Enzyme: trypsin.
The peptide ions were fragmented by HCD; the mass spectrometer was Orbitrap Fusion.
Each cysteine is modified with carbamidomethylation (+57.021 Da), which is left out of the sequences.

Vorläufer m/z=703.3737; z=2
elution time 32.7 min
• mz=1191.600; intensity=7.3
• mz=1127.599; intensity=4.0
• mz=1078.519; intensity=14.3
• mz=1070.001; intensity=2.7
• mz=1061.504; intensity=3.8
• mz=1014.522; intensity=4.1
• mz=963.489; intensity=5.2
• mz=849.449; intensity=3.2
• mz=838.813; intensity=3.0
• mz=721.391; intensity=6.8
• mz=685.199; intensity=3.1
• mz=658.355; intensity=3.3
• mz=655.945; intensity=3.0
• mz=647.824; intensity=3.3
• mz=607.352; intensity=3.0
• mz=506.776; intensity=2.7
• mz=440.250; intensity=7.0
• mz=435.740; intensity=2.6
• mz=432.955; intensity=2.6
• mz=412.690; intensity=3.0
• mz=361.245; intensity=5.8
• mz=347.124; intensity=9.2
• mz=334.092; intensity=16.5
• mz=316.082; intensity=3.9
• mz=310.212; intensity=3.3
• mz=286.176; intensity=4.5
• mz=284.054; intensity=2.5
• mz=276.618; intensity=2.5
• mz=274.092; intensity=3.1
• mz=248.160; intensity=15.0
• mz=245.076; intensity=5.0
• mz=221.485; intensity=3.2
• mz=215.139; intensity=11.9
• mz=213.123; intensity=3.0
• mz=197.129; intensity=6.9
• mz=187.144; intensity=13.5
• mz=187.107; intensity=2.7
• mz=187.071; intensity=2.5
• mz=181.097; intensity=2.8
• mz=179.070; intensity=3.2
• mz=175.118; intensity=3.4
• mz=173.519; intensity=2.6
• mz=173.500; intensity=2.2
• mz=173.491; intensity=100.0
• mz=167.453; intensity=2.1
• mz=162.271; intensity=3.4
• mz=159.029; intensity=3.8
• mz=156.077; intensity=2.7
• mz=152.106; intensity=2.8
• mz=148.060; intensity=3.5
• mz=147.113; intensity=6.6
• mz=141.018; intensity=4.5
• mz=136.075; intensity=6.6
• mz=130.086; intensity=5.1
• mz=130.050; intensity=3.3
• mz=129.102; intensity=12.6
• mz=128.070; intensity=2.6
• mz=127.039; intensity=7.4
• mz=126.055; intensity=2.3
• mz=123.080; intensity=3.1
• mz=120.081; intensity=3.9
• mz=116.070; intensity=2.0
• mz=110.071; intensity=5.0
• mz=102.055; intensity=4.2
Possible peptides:
  LTLDNQNM(+15.99)VITK [very high]
Theoretical neutral mass: 1404.7283 Da
Explained intensity: 32%
Bonds covered: 9 of 11
Measured neutral mass: 1404.733 Da
Fragment assignments:
129.10: y1-H2O
130.09: y1-NH3
147.11: y1
187.14: a2
197.13: b2-H2O
215.14: b2
248.16: y2
310.21: b3-H2O
361.25: y3
607.35: y5
721.39: y6
849.45: y7
963.49: y8
1014.52: y9-CH4SO
1078.52: y9
1127.60: y10-CH4SO
1191.60: y10